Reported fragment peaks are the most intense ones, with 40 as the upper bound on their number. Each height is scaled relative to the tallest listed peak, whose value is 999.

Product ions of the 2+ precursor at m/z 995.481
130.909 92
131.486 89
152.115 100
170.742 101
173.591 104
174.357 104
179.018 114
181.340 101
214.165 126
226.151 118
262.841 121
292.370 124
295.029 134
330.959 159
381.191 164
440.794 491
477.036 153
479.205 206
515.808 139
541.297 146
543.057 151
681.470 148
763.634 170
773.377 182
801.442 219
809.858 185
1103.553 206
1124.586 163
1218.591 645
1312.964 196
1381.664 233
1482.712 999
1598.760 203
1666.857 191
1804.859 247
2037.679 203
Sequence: GFGFVTYDSSQEVQNAIK
Match confidence: 0.90
Modifications: none | Formula: C89H132N22O30 | Intensity explained: 32% | Bond coverage: 5 of 17 | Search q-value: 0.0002
Labelled peaks: y13 (1482.71), y11 (1218.59), y12 (1381.66), y7 (801.44), y10 (1103.55)

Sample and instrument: Biological source: Arabidopsis thaliana. The sample: strain: Col-0; extract: anti-YFP co-immunoprecipitate. The sample was digested using trypsin. Instrument for these spectra: Q Exactive. The peak lists were processed by MaxQuant, which moves fragments of known charge to their 1+ m/z.